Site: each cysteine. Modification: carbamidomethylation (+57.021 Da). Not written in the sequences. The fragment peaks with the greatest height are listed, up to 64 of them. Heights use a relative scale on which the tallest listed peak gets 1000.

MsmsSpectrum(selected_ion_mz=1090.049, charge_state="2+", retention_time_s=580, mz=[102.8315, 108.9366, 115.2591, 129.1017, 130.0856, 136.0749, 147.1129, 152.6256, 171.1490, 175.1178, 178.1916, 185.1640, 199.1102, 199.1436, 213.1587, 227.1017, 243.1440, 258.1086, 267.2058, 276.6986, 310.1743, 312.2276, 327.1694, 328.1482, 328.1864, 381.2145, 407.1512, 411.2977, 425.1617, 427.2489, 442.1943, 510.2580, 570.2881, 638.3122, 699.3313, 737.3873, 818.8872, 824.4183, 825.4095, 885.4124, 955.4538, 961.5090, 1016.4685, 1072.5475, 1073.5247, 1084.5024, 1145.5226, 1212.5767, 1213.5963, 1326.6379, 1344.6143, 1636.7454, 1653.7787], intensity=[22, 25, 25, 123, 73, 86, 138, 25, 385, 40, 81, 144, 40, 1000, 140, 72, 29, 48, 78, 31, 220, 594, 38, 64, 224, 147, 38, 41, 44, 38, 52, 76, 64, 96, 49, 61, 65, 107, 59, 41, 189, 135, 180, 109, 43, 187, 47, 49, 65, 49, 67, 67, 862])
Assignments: 147.1129 -> y1 +K | 310.1743 -> y2 +Y | 381.2145 -> y3 +A | 510.2580 -> y4 +E | 638.3122 -> y5 +Q | 737.3873 -> y6 +V | 824.4183 -> y7 +S | 955.4538 -> y8 +M | 1084.5024 -> y9 +E | 1212.5767 -> y10 +K | 1326.6379 -> y11 +N | 1653.7787 -> y14 +PET | 199.1436 -> b2 +VV | 312.2276 -> b3 +I | 411.2977 -> b4 +V | 129.1017 -> y1-H2O | 130.0856 -> y1-NH3 | 1636.7454 -> y14-NH3 | 818.8872 -> y14-NH3^2 | 171.1490 -> a2 | 185.1640 -> VI-CO internal | 213.1587 -> VI internal | 227.1017 -> PE internal | 243.1440 -> NK internal | 258.1086 -> QE internal | 328.1482 -> PET internal | 328.1864 -> IVD internal | 442.1943 -> PETN internal | 570.2881 -> PETNK internal | 699.3313 -> PETNKE internal | 136.0749 -> Y immonium
Putative peptide: VVIVDPETNKEMSVQEAYK (prob. 0.99)
Modifications: none
Molecular formula: C95H155N23O33S
Intensity explained: 81%
Backbone bonds with an ion: 15 of 18
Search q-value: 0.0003
Measured neutral mass: 2178.083 Da
Residues the ladder does not order: P6-T8

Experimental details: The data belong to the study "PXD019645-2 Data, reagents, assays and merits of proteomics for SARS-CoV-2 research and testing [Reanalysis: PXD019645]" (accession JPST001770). The digestion used trypsin. Acquisition was done on Orbitrap Fusion Lumos.